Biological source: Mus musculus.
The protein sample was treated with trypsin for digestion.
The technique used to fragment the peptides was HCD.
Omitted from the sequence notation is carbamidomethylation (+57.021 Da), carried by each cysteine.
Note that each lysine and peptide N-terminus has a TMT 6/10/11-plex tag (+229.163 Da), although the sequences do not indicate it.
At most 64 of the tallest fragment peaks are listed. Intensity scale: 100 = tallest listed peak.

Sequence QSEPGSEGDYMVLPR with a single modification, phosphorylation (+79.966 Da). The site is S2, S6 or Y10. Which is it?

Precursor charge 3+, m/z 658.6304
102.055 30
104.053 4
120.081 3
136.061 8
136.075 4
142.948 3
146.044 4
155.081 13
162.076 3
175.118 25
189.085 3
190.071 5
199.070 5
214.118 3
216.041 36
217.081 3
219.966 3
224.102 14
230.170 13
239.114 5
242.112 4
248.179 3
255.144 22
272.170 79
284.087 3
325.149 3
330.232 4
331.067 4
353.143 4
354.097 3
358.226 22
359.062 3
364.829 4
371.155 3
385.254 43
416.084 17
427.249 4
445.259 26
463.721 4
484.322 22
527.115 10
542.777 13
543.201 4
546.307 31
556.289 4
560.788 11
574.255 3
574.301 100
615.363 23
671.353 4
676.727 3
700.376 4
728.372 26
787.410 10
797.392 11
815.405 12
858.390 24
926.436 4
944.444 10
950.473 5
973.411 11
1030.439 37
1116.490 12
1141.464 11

Assigned site Y10: QSEPGSEGDY[+79.9663]MVLPR. Compatible with b6 at 815.405, y6 at 858.390 and y8 at 1030.439: Y10. Not compatible: S6. Take b2 at 445.259, b3 at 574.301 and y8 at 1030.439: this evidence fits Y10 and not S2.

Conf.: 0.99
Fragment ions:
- E immonium, 102.06
- M immonium, 104.05
- Y immonium, 136.08
- internal PG, 155.08
- y1, 175.12
- internal SE-CO, 189.09
- internal SE-H2O, 199.07
- Y(ph) immonium, 216.04
- internal SE, 217.08
- internal PGS-H2O, 224.10
- intact tag, 230.17
- internal PGS, 242.11
- y2-NH3, 255.14
- y2, 272.17
- a1, 330.23
- internal DY[+79.9663]-CO, 331.07
- b1, 358.23
- internal DY[+79.9663], 359.06
- internal SEPG, 371.16
- y3, 385.25
- internal GDY[+79.9663], 416.08
- b2-H2O, 427.25
- b2, 445.26
- y4, 484.32
- internal PGSEGD, 543.20
- a3, 546.31
- b3-H2O, 556.29
- b3, 574.30
- y5, 615.36
- b4, 671.35
- a5, 700.38
- b5, 728.37
- a6, 787.41
- b6-H2O, 797.39
- b6, 815.41
- y6, 858.39
- b7-H2O, 926.44
- b7, 944.44
- y7, 973.41
- y8, 1030.44
- b9, 1116.49
- y9-H2O, 1141.46